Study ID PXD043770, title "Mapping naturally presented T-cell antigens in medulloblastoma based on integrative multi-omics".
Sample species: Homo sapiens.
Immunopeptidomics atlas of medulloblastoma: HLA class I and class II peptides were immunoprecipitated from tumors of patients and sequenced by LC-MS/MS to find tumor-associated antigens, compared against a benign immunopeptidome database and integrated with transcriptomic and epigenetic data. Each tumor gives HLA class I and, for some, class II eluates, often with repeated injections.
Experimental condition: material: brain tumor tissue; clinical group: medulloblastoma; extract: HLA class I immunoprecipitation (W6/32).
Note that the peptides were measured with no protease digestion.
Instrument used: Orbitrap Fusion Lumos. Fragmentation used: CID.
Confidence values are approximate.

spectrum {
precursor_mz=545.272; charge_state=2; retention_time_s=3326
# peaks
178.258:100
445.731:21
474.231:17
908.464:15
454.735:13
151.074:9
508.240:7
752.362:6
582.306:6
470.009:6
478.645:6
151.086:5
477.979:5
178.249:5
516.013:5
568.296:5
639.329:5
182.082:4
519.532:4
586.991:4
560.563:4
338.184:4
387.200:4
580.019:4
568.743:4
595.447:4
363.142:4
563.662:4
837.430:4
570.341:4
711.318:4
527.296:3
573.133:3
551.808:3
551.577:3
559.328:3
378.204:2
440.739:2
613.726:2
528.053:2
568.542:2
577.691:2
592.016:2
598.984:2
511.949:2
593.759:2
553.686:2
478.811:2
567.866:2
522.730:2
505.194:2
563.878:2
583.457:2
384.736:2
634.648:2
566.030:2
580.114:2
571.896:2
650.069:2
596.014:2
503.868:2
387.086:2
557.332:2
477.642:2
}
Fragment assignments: [(445.731, "b9-H2O^2+"), (908.464, "b9"), (454.735, "b9^2+"), (508.240, "y5"), (752.362, "y7"), (582.306, "b5"), (639.329, "b6"), (182.082, "y1"), (338.184, "b3"), (837.430, "b8")]
Matches:
1. SHLPFGPTAY (99%)
Calculated mass: 1088.5291 Da
Share of listed intensity explained: 24%
Bond coverage: 5 of 9
Taxon: Homo sapiens